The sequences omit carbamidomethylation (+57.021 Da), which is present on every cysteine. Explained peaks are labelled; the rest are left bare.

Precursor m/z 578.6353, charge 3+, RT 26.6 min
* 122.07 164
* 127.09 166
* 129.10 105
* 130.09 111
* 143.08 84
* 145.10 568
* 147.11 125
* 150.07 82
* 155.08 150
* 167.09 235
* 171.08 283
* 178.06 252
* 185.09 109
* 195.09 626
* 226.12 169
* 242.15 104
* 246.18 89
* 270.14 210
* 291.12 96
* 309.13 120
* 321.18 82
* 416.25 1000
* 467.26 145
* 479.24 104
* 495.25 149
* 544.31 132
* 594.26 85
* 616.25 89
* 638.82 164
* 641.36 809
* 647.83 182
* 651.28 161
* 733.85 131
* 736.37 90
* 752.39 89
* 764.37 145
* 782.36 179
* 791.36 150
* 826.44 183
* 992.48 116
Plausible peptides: no reliable match
Neutral mass: 1732.884 Da

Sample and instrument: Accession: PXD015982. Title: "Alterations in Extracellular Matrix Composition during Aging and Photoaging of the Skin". This one is from Homo sapiens. Cryo-milled skin was extracted step-wise into a cellular fraction (NaCl/CHAPS), a soluble ECM fraction (chaotrope) and an insoluble ECM fraction (CNBr digest). Each fraction was digested by FASP with trypsin and analysed by nanoLC C18 120-min gradient on an LTQ Orbitrap Velos with top-20 CID. Digestion: trypsin. MS instrument: LTQ Orbitrap Velos.